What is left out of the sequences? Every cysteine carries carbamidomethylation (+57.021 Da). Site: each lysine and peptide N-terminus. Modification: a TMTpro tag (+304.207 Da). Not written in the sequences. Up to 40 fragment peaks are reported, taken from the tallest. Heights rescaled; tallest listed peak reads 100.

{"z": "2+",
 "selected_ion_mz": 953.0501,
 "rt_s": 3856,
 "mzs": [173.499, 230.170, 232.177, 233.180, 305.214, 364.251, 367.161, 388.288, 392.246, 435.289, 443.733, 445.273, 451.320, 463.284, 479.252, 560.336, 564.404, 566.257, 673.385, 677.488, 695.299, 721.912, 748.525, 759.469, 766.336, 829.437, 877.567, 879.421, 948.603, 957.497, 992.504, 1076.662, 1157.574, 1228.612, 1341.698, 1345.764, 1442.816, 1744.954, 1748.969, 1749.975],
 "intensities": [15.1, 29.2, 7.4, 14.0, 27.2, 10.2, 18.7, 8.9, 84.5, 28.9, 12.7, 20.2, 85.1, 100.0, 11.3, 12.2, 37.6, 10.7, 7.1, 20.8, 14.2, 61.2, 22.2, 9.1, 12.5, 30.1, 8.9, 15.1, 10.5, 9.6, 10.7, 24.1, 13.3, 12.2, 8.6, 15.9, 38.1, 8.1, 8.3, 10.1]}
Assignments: 451.320 (y1 +K), 564.404 (y2 +L), 677.488 (y3 +L), 748.525 (y4 +A), 877.567 (y5 +E), 948.603 (y6 +A), 1076.662 (y8 +GA), 1345.764 (y11 +PGD), 673.385 (y11 2+), 1442.816 (y12 +P), 721.912 (y12 2+), 392.246 (b1 +S), 463.284 (b2 +A), 560.336 (b3 +P), 829.437 (b6 +PGD), 957.497 (b8 +GA), 1157.574 (b10 +AE), 1228.612 (b11 +A), 1341.698 (b12 +L), 445.273 (b2-H2O), 364.251 (a1), 435.289 (a2), 367.161 (int(PPGD)), 305.214 (whole tag)
Match: SAPPGDGAAEALLK 0.99
Mods: only the fixed ones | Molecular formula: C72[13C]14H143N17[15N]4O26 | Monoisotopic mass: 1904.0864 Da | Explained intensity: 78% | Bond coverage: 10 of 13 | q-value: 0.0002 | Taxon: Rattus norvegicus | Measured neutral mass: 1904.086 Da

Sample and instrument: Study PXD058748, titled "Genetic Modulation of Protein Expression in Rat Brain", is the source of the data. Sample: Rattus norvegicus. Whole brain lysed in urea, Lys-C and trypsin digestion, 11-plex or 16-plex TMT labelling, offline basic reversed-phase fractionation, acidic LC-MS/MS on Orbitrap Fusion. Proteins were digested with trypsin. Mass spectrometer: Orbitrap Fusion. Fragmentation method: HCD.